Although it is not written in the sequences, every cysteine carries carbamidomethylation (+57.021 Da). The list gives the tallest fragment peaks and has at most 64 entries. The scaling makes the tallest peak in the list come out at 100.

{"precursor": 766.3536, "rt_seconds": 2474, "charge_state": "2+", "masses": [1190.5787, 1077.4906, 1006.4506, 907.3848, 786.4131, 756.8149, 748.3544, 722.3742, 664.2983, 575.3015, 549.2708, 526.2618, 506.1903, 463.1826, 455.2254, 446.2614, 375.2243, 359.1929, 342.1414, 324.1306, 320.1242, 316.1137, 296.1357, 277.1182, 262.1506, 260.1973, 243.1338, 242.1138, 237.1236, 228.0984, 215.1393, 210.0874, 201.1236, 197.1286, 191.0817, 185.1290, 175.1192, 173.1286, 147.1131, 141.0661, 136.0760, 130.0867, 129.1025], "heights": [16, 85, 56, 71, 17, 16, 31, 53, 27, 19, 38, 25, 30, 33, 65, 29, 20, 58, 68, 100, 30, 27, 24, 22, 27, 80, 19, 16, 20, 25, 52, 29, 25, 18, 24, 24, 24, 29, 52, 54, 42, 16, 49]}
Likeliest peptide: [Carbamyl]-PSNLAVNEDCELK [0.99]
PTMs: carbamylation on the N-terminus; Calculated monoisotopic mass: 1530.6984 Da; Intensity explained: 60%; Backbone bonds with an ion: 10 of 12; Protein match: Mitogen-activated protein kinase 14 (MAPK14, Q16539); Residues: 153-165; Species: Homo sapiens; Precursor neutral mass: 1530.693 Da; Order taken from the database: N7-E8, C10-E11
Assignments: 147.1131 -> y1; 260.1973 -> y2; 549.2708 -> y4; 664.2983 -> y5; 907.3848 -> y7; 1006.4506 -> y8; 1077.4906 -> y9; 1190.5787 -> y10; 141.0661 -> b1; 228.0984 -> b2; 342.1414 -> b3; 455.2254 -> b4; 526.2618 -> b5; 129.1025 -> y1-H2O; 130.0867 -> y1-NH3; 210.0874 -> b2-H2O; 324.1306 -> b3-H2O; 185.1290 -> int. LA; 215.1393 -> int. EL-CO; 243.1338 -> int. EL

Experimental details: Biological source: Homo sapiens. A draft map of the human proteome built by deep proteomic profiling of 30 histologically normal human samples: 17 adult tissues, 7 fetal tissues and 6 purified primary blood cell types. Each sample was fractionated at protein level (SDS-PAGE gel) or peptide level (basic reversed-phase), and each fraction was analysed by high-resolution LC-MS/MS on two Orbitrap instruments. Experimental condition: clinical group: histologically normal; time: adult; material: monocytes; extract: basic reversed-phase peptide fractionation; method: basic reversed-phase fractionation, LTQ Orbitrap Elite; fraction: 15. Enzyme used for proteolysis: trypsin. MS/MS fragmentation: HCD.